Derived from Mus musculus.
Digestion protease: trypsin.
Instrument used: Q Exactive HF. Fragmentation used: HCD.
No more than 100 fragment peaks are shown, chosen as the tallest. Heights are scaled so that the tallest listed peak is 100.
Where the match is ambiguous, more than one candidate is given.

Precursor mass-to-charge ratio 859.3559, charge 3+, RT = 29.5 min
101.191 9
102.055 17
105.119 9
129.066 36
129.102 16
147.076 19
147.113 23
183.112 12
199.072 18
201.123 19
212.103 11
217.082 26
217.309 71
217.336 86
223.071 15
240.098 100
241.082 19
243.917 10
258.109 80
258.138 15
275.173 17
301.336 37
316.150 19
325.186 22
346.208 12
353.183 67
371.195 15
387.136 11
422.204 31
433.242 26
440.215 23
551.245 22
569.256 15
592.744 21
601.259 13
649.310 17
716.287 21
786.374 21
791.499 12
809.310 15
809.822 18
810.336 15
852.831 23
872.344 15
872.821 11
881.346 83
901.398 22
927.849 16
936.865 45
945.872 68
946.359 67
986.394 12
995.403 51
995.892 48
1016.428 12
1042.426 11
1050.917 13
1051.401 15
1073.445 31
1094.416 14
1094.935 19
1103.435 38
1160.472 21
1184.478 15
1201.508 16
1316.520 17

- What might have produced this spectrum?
  EQLSEVEGSGEDDQGDDHSESAQK - confident, 99%

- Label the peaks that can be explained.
    147.11 y1
  275.17 y2
  346.21 y3
  433.24 y4
  649.31 y6
  786.37 y7
  901.40 y8
  1016.43 y9
  1073.45 y10
  1201.51 y11
  601.26 y11++
  1316.52 y12
  716.29 y13++
  809.31 y15++
  852.83 y16++
  881.35 y17++
  945.87 y18++
  995.40 y19++
  1103.44 y21++
  258.11 b2
  371.20 b3
  129.10 y1-H2O
  316.15 y6-H2O++
  1184.48 y11-NH3
  592.74 y11-NH3++
  872.34 y17-H2O++
  872.82 y17-NH3++
  936.87 y18-H2O++
  986.39 y19-H2O++
  1050.92 y20-H2O++
  1051.40 y20-NH3++
  1094.42 y21-H2O++
  1094.94 y21-NH3++
  240.10 b2-H2O
  241.08 b2-NH3
  353.18 b3-H2O
  440.22 b4-H2O
  569.26 b5-H2O
  102.06 a1
  183.11 internal LS-H2O
  199.07 internal SE-H2O
  201.12 internal LS
  217.08 internal SE

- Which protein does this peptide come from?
  Ubiquitin carboxyl-terminal hydrolase 4 (Usp4, P35123), residues 672 to 695.

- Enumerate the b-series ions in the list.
  b2 and b3.

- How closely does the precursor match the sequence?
  +1.1 ppm, based on a calculated m/z of 859.3549.

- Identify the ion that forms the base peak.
  m/z 240.098 is identified as b2-H2O, representing the first 2 residues (EQ), charge 1+ after loss of water.